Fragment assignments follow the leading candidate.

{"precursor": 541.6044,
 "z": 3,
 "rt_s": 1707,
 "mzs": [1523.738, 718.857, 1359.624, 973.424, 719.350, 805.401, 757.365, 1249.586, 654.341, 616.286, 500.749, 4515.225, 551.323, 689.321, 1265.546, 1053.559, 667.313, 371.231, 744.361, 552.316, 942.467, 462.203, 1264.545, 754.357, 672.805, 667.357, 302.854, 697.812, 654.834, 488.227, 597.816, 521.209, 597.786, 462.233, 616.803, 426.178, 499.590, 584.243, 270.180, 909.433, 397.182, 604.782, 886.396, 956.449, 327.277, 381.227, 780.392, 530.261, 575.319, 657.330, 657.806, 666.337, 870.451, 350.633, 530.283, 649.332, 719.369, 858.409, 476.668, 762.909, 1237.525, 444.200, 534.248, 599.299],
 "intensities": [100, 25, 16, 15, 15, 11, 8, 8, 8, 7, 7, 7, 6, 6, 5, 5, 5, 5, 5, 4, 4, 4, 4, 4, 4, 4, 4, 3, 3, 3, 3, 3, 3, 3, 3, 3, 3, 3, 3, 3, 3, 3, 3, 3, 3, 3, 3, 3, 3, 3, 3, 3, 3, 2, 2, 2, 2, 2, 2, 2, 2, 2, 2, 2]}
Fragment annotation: 551.323 = y4+, 780.392 = y6+ +ND, 909.433 = y7+ +E, 597.786 = y9++ +RE, 654.341 = y10++ +L, 718.857 = y11++ +E, 1523.738 = y12+ +S, 371.231 = y3-NH3+, 649.332 = y5-NH3+
Assignment: VSELREENDYQLK (prob. 99%)
Formula: C69H111N19O26 | Calculated monoisotopic mass: 1621.7948 Da | Precursor mass error: -2.1 ppm | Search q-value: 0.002 | Neutral mass: 1621.791 Da | Order not fixed by the main ion series: R5-E6, N8-D9, Y10-K13
Further peaks fit a co-eluting peptide: TFQSYGHTELDTAR, 3+, precursor 542.59. Ions: 462.233 = y4+, 575.319 = y5+, 942.467 = y8+, 1249.586 = y11+

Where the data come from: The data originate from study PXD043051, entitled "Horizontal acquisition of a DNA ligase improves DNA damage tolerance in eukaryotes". The origin of the sample is Adineta vaga. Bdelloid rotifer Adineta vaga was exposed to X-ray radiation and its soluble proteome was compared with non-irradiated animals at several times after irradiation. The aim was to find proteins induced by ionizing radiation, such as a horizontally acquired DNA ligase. Sample conditions: material: whole animal soluble protein extract. Proteolysis: trypsin. Acquisition was done on timsTOF Pro.